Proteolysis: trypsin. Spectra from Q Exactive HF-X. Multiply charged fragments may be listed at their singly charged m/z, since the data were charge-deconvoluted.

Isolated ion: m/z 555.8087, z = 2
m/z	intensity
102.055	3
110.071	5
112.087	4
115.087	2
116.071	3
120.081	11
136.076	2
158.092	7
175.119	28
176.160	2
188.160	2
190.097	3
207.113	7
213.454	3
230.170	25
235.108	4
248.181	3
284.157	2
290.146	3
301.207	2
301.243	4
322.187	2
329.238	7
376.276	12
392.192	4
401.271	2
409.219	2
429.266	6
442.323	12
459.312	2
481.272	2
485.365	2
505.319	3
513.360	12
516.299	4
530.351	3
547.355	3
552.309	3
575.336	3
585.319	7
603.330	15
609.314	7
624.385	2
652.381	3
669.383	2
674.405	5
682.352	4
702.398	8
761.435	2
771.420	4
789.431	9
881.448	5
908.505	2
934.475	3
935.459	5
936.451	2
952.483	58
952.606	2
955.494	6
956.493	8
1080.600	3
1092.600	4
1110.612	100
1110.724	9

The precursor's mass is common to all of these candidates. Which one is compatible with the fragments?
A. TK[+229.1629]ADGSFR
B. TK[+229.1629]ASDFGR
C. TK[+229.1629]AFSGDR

Option A: TK[+229.1629]ADGSFR.

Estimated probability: 98%
Fragment matches:
* 175.12 = y1
* 322.19 = y2
* 409.22 = y3
* 459.31 = b2
* 530.35 = b3
* 702.40 = b5
* 789.43 = b6
* 158.09 = y1-NH3
* 392.19 = y3-NH3
* 771.42 = b6-H2O
* 674.41 = a5
* 761.44 = a6
* 1110.61 = parent
* 112.09 = Imm-R-NH3
* 120.08 = Imm-F
* 230.17 = intact tag